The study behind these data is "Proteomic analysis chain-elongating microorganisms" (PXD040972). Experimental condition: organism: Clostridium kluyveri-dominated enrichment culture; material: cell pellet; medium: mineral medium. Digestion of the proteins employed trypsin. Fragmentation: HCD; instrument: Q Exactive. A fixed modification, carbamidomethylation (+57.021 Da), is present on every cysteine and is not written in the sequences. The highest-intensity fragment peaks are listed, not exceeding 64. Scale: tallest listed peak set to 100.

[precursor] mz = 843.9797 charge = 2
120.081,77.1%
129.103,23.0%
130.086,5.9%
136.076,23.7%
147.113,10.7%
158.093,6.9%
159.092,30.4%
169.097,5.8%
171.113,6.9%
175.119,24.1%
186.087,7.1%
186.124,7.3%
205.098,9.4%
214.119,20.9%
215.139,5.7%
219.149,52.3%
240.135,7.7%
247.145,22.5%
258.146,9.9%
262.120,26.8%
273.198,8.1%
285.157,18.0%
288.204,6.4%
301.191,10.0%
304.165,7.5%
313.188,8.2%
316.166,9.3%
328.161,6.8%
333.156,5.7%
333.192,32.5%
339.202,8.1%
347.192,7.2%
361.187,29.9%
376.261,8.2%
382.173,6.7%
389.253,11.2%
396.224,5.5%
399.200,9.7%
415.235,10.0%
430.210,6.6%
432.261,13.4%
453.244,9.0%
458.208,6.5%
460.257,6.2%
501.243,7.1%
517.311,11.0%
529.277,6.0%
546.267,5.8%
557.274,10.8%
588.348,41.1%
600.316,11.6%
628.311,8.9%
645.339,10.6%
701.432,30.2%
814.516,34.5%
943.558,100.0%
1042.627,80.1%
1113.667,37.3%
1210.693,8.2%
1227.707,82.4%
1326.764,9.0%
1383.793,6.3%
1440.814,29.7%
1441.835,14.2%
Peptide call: VFGGVNAVEIIAQTLR (confidence 99%)
Mods: none | Calculated mass: 1685.9465 Da | Precursor error: -1.0 ppm | Intensity explained: 77% | Bonds covered: 14 of 15 | Observed mass: 1685.945 Da
What each peak is: 943.558 = y8; 1227.707 = y11; 1042.627 = y9; 120.081 = imm(F); 219.149 = a2; 588.348 = y5; 1113.667 = y10; 814.516 = y7; 333.192 = a4; 701.432 = y6; 361.187 = b4; 1440.814 = y14; 262.120 = int(FGG); 175.119 = y1; 247.145 = b2; 214.119 = int(VN); 285.157 = int(VNA); 432.261 = a5; 389.253 = y3; 517.311 = y4; 557.274 = b6-NH3; 645.339 = b7; 205.098 = int(FG); 1326.764 = y12; 628.311 = b7-NH3; 313.188 = int(IAQ); 1210.693 = y11-NH3; 304.165 = b3; 186.124 = int(VN-CO); 186.087 = int(NA); 158.093 = y1-NH3; 171.113 = int(AV); 328.161 = int(GGVN); 288.204 = y2; 1383.793 = y13; 460.257 = b5; 215.139 = int(TL)